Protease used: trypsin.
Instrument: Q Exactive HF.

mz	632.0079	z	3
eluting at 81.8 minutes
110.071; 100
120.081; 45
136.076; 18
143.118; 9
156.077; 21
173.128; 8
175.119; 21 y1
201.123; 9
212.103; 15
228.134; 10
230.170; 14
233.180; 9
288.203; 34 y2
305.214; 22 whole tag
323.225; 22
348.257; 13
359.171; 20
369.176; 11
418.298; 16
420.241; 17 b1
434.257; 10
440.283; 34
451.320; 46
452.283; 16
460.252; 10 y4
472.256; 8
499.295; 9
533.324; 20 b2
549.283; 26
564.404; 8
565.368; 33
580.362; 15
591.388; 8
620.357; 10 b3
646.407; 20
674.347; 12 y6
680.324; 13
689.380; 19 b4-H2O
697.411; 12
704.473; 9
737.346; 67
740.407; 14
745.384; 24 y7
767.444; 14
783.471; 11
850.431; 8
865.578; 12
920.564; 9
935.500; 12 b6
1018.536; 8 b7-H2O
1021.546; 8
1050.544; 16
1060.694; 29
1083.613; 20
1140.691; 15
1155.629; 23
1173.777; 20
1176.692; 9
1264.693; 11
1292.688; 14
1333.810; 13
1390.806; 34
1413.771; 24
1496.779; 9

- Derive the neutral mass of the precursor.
  Using (m/z − 1.00728) × 3, the mass is 1893.002 Da.

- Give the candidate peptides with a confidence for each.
  (tmtpro)-DLSSIDTLAVDGDIR [high]

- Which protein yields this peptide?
  Galectin-8 (Lgals8, Q62665), residues 295 to 309.

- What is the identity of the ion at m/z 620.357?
  The ion b3 gives the peak at m/z 620.357; it corresponds to the first 3 residues (DLS), charge 1+.